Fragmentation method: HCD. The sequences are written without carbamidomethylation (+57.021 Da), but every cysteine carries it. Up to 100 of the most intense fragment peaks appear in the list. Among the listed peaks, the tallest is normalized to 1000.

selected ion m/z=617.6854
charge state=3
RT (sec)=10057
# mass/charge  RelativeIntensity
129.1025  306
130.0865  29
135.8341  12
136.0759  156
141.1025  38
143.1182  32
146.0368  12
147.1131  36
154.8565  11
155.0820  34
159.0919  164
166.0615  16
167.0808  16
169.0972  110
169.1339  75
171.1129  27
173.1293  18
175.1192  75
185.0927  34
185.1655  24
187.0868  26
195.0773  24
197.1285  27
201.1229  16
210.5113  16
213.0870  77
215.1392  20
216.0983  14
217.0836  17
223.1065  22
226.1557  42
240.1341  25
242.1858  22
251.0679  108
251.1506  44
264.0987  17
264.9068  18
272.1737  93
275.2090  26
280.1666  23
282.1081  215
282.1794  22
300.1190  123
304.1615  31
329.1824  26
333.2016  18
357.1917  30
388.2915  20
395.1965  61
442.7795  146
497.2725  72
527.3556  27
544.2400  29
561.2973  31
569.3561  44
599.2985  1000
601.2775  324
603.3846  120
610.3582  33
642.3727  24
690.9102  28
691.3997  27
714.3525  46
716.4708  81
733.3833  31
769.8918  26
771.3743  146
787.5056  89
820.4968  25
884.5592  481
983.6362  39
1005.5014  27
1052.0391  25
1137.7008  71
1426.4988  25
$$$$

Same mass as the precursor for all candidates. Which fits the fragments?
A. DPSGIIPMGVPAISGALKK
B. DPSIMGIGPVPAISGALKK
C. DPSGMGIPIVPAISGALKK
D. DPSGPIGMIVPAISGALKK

Choice B, DPSIMGIGPVPAISGALKK. The b and y ion matches total 11 for A, 16 for B, 11 for C and 11 for D.

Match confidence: near certain
Interpreted peaks:
y1	147.11
y2	275.21
y3	388.29
y6	603.38
y7	716.47
y8	787.51
y9	884.56
y9^2	442.78
y10	983.64
y12	1137.70
y12^2	569.36
b2	213.09
b3	300.12
b5	544.24
b7	714.35
b8	771.37
y1-H2O	129.10
y1-NH3	130.09
b2-H2O	195.08
b3-H2O	282.11
b4-H2O	395.20
a2	185.09
int SGA	216.10
int PAI	282.18
int AISG	329.18
int PAISGA	497.27